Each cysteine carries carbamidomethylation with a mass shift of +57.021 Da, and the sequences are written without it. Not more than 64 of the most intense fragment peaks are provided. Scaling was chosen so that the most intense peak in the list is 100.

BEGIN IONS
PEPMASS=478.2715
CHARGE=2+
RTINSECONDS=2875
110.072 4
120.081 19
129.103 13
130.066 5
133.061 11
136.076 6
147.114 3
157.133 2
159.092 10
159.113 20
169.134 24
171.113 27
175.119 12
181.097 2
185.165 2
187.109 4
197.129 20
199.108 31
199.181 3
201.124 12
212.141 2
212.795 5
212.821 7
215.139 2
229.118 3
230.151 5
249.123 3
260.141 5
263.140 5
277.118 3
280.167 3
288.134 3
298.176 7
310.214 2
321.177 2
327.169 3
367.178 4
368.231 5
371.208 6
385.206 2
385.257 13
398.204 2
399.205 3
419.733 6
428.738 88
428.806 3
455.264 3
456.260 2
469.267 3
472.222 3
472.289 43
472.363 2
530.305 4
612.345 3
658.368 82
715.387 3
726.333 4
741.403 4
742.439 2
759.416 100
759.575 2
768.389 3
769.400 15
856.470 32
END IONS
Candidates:
* VPTWSPLR | 99%
Modifications: none
Elemental formula: C45H70N12O11
Explained intensity: 73%
Bond coverage: 6 of 7
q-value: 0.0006
Measured neutral mass: 954.528 Da
Assigned peaks: 175.119 [y1], 385.257 [y3], 472.289 [y4], 658.368 [y5], 759.416 [y6], 856.470 [y7], 428.738 [y7++], 197.129 [b2], 298.176 [b3], 368.231 [y3-NH3], 455.264 [y4-NH3], 321.177 [y5-NH3++], 741.403 [y6-H2O], 371.208 [y6-H2O++], 419.733 [y7-H2O++], 280.167 [b3-H2O], 169.134 [a2], 469.267 [precursor-H2O++], 171.113 [int(PT-CO)], 181.097 [int(PT-H2O)], 199.108 [int(PT)], 260.141 [int(TW-CO)], 288.134 [int(TW)], 472.222 [int(PTWS)], 159.092 [imm W]

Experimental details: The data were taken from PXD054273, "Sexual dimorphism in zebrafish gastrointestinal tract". The sample was taken from Danio rerio. Sample conditions: material: gastrointestinal tract. Proteins were subjected to digestion with trypsin. Fragment spectra were generated by HCD and measured on Q Exactive HF.